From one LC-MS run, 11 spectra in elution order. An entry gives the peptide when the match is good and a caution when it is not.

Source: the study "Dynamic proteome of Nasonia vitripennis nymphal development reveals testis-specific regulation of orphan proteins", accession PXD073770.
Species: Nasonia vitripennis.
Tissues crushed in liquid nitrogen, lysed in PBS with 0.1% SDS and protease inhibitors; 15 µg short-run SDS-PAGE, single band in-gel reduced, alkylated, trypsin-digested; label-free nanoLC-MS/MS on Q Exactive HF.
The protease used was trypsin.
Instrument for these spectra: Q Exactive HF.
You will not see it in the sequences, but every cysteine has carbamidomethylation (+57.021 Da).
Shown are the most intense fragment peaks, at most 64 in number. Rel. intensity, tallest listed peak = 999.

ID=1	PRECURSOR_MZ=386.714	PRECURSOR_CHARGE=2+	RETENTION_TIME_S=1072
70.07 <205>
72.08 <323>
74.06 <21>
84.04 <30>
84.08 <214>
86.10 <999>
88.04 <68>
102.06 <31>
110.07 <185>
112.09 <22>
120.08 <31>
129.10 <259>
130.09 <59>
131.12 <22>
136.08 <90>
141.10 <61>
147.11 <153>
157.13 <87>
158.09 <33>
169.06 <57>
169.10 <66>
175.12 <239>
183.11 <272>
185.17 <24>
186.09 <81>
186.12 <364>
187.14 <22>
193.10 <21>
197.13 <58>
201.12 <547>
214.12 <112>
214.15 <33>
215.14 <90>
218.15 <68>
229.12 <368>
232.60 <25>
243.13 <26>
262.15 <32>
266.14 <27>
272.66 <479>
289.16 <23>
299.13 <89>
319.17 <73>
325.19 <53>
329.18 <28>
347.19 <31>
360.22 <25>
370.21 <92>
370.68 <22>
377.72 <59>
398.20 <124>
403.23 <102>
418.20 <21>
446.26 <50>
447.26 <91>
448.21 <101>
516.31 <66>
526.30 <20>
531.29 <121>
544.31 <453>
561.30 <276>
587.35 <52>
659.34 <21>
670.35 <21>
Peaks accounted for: 70.07 P immonium; 72.08 V immonium; 84.08 K-NH3 immonium; 86.10 L/I immonium; 88.04 D immonium; 129.10 y1-H2O; 130.09 y1-NH3; 147.11 y1; 186.12 internal NV-CO; 201.12 a2; 214.12 internal NV; 229.12 b2; 272.66 y5 2+; 299.13 internal PSN; 360.22 y3; 398.20 internal PSNV; 447.26 y4; 526.30 y5-H2O; 544.31 y5; 659.34 y6
Proposed peptides: {"LDPSNVK": 0.95}

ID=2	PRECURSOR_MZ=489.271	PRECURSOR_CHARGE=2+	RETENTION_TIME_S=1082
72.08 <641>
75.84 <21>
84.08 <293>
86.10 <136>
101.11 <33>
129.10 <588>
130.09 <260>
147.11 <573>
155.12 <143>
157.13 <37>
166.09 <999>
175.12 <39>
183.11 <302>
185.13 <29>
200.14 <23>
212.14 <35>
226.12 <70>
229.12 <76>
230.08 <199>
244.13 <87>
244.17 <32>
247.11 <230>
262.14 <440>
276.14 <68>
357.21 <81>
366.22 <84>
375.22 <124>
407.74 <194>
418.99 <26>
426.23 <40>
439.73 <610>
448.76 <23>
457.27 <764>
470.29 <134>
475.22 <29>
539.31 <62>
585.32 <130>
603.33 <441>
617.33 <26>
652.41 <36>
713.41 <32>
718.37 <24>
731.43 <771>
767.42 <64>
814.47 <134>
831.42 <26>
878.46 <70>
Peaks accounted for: 72.08 V immonium; 84.08 K-NH3 immonium; 86.10 L/I immonium; 101.11 K immonium; 129.10 y1-H2O; 130.09 y1-NH3; 147.11 y1; 183.11 b2-CH4SO; 229.12 internal DI; 244.13 y2-H2O; 247.11 b2; 262.14 y2; 276.14 internal M[Oxidation]K; 357.21 y3-H2O; 366.22 y6 2+; 375.22 y3; 407.74 y7-CH4SO 2+; 426.23 b4-CH4SO; 439.73 y7 2+; 457.27 prec-CH4SO 2+; 470.29 y4-H2O; 585.32 y5-H2O; 603.33 y5; 713.41 y6-H2O; 731.43 y6; 767.42 b7-CH4SO; 814.47 y7-CH4SO; 831.42 b7; 878.46 y7
Proposed peptides: {"VM[Oxidation]KDILDK": 0.99}

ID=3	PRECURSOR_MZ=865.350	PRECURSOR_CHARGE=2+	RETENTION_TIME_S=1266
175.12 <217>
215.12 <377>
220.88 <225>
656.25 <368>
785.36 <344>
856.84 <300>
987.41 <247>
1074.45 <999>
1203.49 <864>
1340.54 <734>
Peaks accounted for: 175.12 y1; 656.25 b5; 785.36 y6; 856.84 prec-NH3 2+; 987.41 y8; 1074.45 y9; 1203.49 y10; 1340.54 y11
Proposed peptides: {"TCQHESSDYSSCLR": 0.90}

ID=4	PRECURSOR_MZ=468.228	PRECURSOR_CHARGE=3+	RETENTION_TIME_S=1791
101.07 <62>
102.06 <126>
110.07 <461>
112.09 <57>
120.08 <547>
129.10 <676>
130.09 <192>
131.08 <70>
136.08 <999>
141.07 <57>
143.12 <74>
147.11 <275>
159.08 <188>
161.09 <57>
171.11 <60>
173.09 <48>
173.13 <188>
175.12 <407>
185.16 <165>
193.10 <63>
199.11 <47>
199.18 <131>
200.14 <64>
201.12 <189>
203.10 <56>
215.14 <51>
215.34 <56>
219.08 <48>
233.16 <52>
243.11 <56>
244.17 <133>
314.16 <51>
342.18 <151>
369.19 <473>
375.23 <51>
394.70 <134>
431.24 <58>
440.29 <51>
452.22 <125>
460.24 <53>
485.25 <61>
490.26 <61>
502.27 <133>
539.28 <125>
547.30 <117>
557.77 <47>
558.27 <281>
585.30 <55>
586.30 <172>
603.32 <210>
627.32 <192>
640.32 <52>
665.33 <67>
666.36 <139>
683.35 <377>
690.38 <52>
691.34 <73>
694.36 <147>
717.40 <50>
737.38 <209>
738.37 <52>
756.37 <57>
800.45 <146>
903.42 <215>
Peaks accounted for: 101.07 Q immonium; 102.06 E immonium; 110.07 H immonium; 112.09 R-NH3 immonium; 120.08 F immonium; 131.08 a2; 141.07 b2-H2O; 159.08 b2; 175.12 y1; 314.16 y5 2+; 342.18 internal NQV; 375.23 y3; 452.22 y7 2+; 490.26 y4; 627.32 y5; 756.37 y6; 903.42 y7
Proposed peptides: {"TGNQVFEHDSLR": 0.99}

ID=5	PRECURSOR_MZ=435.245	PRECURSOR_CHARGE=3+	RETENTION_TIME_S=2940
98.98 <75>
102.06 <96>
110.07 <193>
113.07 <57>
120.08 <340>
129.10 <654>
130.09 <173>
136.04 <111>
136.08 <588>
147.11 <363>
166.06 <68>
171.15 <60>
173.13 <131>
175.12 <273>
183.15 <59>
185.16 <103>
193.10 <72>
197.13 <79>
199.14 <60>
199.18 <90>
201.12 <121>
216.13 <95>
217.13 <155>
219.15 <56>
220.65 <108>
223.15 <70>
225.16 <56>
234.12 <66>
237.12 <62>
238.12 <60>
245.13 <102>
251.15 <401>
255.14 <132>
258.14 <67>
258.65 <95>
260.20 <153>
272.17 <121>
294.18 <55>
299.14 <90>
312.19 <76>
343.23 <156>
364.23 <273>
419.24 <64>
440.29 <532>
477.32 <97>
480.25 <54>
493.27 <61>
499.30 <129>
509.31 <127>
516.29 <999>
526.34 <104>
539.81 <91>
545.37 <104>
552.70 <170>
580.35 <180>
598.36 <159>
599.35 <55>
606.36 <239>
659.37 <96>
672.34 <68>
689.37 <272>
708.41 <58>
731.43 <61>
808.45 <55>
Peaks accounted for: 102.06 E immonium; 129.10 y1-H2O; 130.09 y1-NH3; 147.11 y1; 237.12 b4 2+; 258.14 y2-H2O
Proposed peptides: {"TDKQKTVINEK": 0.60}
Looks chimeric with: LHIIEVGTPPVK, charge 3, m/z 434.93; its peaks: 251.15 b2; 343.23 y3; 364.23 b3; 440.29 y4; 477.32 b4; 598.36 y6; 606.36 b5

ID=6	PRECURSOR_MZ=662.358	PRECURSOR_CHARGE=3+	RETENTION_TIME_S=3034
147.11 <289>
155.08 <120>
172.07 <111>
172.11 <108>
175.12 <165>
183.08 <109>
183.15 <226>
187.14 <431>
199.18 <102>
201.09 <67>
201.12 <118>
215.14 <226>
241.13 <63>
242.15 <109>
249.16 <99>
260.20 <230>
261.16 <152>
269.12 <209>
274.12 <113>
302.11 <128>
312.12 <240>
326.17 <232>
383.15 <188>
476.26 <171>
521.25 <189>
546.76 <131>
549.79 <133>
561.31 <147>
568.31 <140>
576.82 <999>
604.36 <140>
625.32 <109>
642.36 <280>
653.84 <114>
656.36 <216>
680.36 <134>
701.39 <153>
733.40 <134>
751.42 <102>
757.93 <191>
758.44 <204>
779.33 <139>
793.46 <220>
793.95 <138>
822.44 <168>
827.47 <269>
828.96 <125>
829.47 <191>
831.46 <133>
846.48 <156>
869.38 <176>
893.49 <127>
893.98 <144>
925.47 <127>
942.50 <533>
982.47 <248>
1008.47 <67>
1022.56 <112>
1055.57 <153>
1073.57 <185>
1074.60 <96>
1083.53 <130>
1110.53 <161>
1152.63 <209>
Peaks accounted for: 147.11 y1; 172.11 a2; 183.08 b2-NH3; 260.20 y2; 312.12 b3-NH3; 383.15 b4-NH3; 656.36 prec-H2O 3+; 701.39 y12 2+; 757.93 y13 2+; 793.46 y14 2+; 828.96 y15 2+; 829.47 y15 2+ isotope; 831.46 y7; 893.49 y16 2+; 1055.57 y9-H2O; 1073.57 y9
Proposed peptides: {"QAEAALNTLNKNNLTELK": 0.99}

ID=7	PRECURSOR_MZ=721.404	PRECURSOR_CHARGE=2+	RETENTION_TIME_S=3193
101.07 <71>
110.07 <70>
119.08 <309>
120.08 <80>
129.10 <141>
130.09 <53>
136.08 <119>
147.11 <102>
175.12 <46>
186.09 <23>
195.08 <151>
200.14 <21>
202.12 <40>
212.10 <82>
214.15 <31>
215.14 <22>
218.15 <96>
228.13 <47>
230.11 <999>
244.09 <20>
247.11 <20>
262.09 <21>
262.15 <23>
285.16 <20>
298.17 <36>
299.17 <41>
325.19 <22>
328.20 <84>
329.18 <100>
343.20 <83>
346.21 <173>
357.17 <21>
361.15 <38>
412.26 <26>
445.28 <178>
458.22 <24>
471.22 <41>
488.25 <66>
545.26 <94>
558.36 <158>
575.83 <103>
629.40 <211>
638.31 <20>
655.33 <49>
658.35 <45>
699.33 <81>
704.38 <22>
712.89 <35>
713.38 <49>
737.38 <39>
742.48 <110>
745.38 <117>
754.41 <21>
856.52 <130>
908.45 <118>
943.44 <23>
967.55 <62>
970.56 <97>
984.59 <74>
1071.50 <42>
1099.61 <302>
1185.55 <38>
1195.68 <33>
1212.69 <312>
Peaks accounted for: 101.07 Q immonium; 129.10 y1-H2O; 130.09 y1-NH3; 147.11 y1; 200.14 y2-H2O; 202.12 a2; 212.10 b2-H2O; 218.15 y2; 228.13 internal NL; 230.11 b2; 244.09 internal DQ; 299.17 internal NLA; 325.19 b3-H2O; 328.20 y3-H2O; 329.18 y3-NH3; 343.20 b3; 346.21 y3; 357.17 internal QID; 412.26 internal NLAL; 445.28 y4; 458.22 b4; 471.22 internal IDQN; 558.36 y5; 629.40 y6; 712.89 prec-NH3 2+; 742.48 y7; 856.52 y8; 967.55 y9-NH3; 984.59 y9; 1099.61 y10; 1195.68 y11-NH3; 1212.69 y11
Proposed peptides: {"TQIDQNLALVQAK": 0.99}

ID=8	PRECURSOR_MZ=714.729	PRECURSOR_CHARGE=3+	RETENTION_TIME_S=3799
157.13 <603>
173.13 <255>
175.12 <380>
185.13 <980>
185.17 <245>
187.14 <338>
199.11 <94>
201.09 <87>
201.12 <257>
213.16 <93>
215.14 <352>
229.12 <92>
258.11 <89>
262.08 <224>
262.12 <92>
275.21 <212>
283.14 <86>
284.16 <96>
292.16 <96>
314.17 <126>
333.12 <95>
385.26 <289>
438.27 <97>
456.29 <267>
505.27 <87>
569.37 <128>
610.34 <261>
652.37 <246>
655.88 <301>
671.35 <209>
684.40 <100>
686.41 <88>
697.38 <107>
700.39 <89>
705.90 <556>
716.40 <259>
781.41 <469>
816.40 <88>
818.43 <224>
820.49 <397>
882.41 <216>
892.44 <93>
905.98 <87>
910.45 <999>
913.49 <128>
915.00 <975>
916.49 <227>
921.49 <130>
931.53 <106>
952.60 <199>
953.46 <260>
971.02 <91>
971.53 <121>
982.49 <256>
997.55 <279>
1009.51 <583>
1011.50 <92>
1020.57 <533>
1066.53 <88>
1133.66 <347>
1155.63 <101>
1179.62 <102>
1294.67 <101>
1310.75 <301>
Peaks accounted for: 157.13 a2; 185.13 b2; 185.17 internal VL-CO; 201.09 internal AE; 201.12 internal LD-CO; 213.16 internal VL; 229.12 internal LD; 275.21 y2; 292.16 internal YK; 314.17 b3; 438.27 y3; 505.27 y8 2+; 610.34 y16 3+; 652.37 y5; 781.41 y6; 892.44 y7-H2O; 905.98 y16-H2O 2+; 910.45 y7; 915.00 y16 2+; 971.02 y17-NH3 2+; 971.53 y17-NH3 2+ isotope; 1009.51 y8; 1020.57 b10; 1133.66 b11; 1179.62 y10; 1294.67 y11
Proposed peptides: {"LAEPPKVLDGLVEEDVYKK": 0.99}

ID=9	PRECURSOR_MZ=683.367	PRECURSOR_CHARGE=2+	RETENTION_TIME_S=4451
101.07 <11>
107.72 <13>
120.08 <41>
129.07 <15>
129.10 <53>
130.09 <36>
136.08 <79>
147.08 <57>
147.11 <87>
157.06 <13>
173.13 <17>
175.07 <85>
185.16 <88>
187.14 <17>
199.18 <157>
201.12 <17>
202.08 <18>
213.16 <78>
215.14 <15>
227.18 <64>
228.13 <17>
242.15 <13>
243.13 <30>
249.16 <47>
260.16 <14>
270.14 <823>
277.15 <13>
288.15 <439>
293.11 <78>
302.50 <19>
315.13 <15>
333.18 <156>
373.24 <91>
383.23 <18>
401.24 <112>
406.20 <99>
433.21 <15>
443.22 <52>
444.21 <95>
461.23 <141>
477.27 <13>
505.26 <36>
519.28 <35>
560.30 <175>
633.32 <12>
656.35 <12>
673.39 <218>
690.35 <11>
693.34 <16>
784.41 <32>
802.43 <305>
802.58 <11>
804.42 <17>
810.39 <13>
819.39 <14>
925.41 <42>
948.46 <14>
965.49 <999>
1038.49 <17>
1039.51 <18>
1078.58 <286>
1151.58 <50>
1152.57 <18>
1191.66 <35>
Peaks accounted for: 101.07 Q immonium; 129.10 y1-H2O; 130.09 y1-NH3; 136.08 Y immonium; 147.08 a2; 147.11 y1; 157.06 b2-H2O; 173.13 internal SL-CO; 175.07 b2; 185.16 internal IV-CO; 199.18 internal LI-CO; 201.12 internal SL; 213.16 internal IV; 215.14 internal EI-CO; 227.18 internal LI; 228.13 internal VQ; 243.13 internal EI; 249.16 internal IY-CO; 260.16 a3; 270.14 b3-H2O; 277.15 internal IY; 288.15 b3; 293.11 internal YE; 315.13 internal QGE; 333.18 y3; 373.24 a4; 383.23 b4-H2O; 401.24 b4; 406.20 internal IYE; 443.22 y4-H2O; 444.21 y4-NH3; 461.23 y4; 477.27 internal SLIY; 505.26 internal YEIV; 519.28 internal LIYE; 560.30 y5; 673.39 y6; 693.34 b6; 784.41 y7-H2O; 802.43 y7; 948.46 y8-NH3; 965.49 y8; 1078.58 y9; 1191.66 y10
Proposed peptides: {"SSLIYEIVQGEK": 0.99}

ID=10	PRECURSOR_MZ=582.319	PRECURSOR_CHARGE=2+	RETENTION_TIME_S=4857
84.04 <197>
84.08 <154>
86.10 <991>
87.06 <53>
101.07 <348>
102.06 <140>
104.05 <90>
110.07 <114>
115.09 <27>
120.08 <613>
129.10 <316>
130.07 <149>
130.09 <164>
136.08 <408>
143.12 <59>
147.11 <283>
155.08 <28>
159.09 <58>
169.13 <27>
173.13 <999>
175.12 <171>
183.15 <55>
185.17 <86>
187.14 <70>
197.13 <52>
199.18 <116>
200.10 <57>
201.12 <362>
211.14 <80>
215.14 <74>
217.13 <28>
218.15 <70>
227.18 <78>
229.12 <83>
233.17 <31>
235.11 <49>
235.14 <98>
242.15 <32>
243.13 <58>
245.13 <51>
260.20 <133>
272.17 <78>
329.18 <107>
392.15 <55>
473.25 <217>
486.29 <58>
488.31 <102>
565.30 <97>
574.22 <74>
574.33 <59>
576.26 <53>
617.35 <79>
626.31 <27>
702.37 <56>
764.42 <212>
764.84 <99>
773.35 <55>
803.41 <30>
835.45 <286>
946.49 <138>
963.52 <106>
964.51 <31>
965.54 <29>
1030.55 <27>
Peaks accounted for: 84.04 E-H2O immonium; 84.08 K-NH3 immonium; 86.10 L/I immonium; 101.07 Q immonium; 102.06 E immonium; 120.08 F immonium; 129.10 y1-H2O; 130.09 y1-NH3; 147.11 y1; 173.13 a2; 199.18 internal LL-CO; 200.10 internal QA; 201.12 b2; 227.18 internal LL; 229.12 internal DL; 242.15 internal LQ; 260.20 y2; 329.18 b3; 392.15 internal FED; 473.25 y8-H2O 2+; 488.31 y4; 617.35 y5; 764.42 y6; 773.35 b7-H2O; 835.45 y7; 946.49 y8-NH3; 963.52 y8
Proposed peptides: {"SLQAFEDLLK": 0.99}

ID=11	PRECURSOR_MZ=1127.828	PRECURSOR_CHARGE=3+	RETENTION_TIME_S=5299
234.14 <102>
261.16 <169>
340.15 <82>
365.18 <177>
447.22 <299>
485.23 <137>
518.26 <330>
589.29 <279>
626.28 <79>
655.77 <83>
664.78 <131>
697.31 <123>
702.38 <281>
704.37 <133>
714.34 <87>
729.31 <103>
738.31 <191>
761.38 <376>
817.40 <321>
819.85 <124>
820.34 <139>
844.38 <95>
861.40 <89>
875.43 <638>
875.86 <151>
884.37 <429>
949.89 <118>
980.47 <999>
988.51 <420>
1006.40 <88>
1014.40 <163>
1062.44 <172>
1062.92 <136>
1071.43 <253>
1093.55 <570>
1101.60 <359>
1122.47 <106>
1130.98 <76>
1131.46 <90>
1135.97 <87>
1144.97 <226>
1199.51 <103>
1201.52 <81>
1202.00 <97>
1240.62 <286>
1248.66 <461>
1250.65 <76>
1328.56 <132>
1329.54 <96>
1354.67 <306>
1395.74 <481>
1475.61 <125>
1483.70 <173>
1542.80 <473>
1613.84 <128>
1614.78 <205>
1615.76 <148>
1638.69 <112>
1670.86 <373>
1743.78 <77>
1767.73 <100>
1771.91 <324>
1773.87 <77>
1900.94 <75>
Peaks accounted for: 261.16 y2; 340.15 b3-H2O; 447.22 y4; 518.26 y5; 589.29 y6; 655.77 b10-H2O 2+; 664.78 b10 2+; 702.38 y7; 729.31 b11-H2O 2+; 738.31 b11 2+; 817.40 y8; 819.85 b12 2+; 820.34 b12 2+ isotope; 875.86 b13-NH3 2+; 884.37 b13 2+; 949.89 b14 2+; 980.47 y9; 1014.40 b15 2+; 1062.44 b8; 1062.92 b16-NH3 2+; 1071.43 b16 2+; 1093.55 y10; 1135.97 b17-H2O 2+; 1144.97 b17 2+; 1199.51 b9; 1201.52 b18 2+; 1240.62 y11; 1328.56 b10; 1354.67 y12; 1475.61 b11; 1483.70 y13; 1638.69 b12; 1743.78 y15; 1767.73 b13
Proposed peptides: {"EIDFQEHYHEFYEMENFIYDLAAGENK": 0.99}